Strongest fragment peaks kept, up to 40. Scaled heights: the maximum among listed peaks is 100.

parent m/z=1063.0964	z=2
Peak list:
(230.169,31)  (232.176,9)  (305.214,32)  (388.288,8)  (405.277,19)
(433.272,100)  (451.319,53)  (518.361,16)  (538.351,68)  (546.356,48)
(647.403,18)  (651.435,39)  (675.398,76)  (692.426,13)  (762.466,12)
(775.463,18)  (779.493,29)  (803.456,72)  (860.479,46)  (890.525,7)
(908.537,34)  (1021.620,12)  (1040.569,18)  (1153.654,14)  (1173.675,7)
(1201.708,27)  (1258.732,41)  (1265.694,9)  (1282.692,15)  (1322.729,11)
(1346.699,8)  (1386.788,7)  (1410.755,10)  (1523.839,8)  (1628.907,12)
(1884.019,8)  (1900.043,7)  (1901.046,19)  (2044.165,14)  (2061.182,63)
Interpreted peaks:
451.319	y1 +K[+304.2071]
538.351	y2 +S
651.435	y3 +L
779.493	y4 +Q
908.537	y5 +E
1021.620	y6 +I
1322.729	y9 +GPM[+15.9949]
433.272	b1 +[+304.2071]-Q
546.356	b2 +L
675.398	b3 +E
803.456	b4 +Q
860.479	b5 +G
1346.699	b9
762.466	y4-NH3
890.525	y5-H2O
1201.708	y8-CH4SO
1258.732	y9-CH4SO
1386.788	y10-CH4SO
1628.907	y12-CH4SO
1040.569	b7-CH4SO
1153.654	b8-CH4SO
1282.692	b9-CH4SO
1410.755	b10-CH4SO
1523.839	b11-CH4SO
405.277	a1
518.361	a2
647.403	a3
775.463	a4
305.214	cleaved tag
First choice: [+304.2071]-QLEQGPM[+15.9949]IEQLSK[+304.2071]
Est. probability: 99%
Alternative assignments: none
PTMs: a TMTpro tag on the N-terminus, oxidation on M7 and a TMTpro tag on K13 | Calculated monoisotopic mass: 2124.1746 Da | Error: +1.7 ppm | Share of listed intensity explained: 82% | Protein's organism: Mus musculus | Neutral mass: 2124.178 Da

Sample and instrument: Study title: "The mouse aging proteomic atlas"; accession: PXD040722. The sample was sourced from Mus musculus. Conditions of this sample: strain: C57BL/6J; genotype: wild type; mixed in run: ages 6, 15, 24 and 30 months. Proteolytic enzyme: trypsin. Measurements were performed with Orbitrap Fusion Lumos as the instrument.